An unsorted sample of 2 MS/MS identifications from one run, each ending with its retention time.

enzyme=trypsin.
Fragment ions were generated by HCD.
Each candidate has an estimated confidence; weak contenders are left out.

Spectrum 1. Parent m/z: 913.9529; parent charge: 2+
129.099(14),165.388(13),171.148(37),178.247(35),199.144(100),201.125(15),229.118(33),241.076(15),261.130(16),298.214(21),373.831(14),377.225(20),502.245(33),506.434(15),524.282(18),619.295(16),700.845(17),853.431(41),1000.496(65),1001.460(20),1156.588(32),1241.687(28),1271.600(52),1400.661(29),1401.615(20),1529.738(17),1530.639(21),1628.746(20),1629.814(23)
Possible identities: {"VVVEEN[Deamidated]GVFSNQFMVK": "high, 99%"}
Fragment ions: 171.148 is a2, 199.144 is b2, 201.125 is int VE-CO, 229.118 is int VE, 298.214 is b3, 377.225 is y3, 524.282 is y4, 853.431 is y7, 1000.496 is y8, 1156.588 is y10, 1271.600 is y11, 1400.661 is y12, 1628.746 is y14
Elution time: 93.5 minutes

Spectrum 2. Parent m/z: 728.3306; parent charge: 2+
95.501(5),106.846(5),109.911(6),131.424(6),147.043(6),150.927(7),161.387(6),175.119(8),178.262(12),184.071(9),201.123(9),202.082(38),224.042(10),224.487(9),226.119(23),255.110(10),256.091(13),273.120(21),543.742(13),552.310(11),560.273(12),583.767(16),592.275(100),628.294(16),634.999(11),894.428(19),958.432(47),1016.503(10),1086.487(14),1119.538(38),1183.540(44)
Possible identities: {"NSAPQN[Deamidated]GM[Oxidation]SYTIR": "fairly high, 90%"}
Fragment ions: 175.119 is y1, 184.071 is b2-H2O, 202.082 is b2, 226.119 is int PQ, 255.110 is b3-H2O, 256.091 is b3-NH3, 273.120 is b3, 543.742 is y9²⁺, 552.310 is y4, 560.273 is y10-CH4SO²⁺, 583.767 is y10-NH3²⁺, 592.275 is y10²⁺, 894.428 is y8-CH4SO, 958.432 is y8, 1086.487 is y9, 1119.538 is y10-CH4SO, 1183.540 is y10
Elution time: 58.6 minutes